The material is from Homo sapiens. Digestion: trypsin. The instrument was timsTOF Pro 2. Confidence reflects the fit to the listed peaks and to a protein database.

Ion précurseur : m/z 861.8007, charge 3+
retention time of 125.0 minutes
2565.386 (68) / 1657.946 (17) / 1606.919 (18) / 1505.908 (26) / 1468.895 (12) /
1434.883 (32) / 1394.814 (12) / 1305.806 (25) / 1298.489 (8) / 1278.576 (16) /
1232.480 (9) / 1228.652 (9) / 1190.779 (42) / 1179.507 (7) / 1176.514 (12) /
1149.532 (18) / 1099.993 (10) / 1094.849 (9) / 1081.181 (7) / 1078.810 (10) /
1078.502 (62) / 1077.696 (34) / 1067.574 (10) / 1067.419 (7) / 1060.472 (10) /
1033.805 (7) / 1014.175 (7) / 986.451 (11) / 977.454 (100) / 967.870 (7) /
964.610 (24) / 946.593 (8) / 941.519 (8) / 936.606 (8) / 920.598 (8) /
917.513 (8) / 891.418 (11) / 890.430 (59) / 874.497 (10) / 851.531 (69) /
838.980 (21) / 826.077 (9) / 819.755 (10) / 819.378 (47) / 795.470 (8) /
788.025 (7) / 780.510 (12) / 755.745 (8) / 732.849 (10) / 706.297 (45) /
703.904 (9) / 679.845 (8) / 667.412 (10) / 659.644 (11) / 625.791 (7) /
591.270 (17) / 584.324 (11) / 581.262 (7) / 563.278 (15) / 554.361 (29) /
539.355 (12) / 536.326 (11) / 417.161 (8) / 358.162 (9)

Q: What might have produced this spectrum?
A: ALIKQPTVLILDEATSALDAESER (prob. 0.99)

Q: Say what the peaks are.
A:
358.16	internal-LDE
417.16	internal-DEAT
539.36	b(10)++
554.36	b(5)
591.27	y(5)
706.30	y(6)
795.47	b(15)-NH3++
819.38	y(7)
838.98	b(16)-NH3++
851.53	b(8)
874.50	b(17)-NH3++
890.43	y(8)
946.59	b(9)-H2O
964.61	b(9)
977.45	y(9)
1060.47	y(10)-H2O
1077.70	b(10)
1078.50	y(10)
1149.53	y(11)
1190.78	b(11)
1278.58	y(12)
1305.81	b(12)
1505.91	b(14)
1606.92	b(15)

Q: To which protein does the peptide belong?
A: Mitochondrial potassium channel ATP-binding subunit (ABCB8, Q9NUT2), residues 625 to 648.

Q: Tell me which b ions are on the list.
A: b5, b8, b9, b10, b11, b12, b14 and b15.

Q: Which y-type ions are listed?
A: y5, y6, y7, y8, y9, y10, y11 and y12.

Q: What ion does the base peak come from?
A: The ion y(9) accounts for m/z 977.454: the last 9 residues (SALDAESER), charge 1+.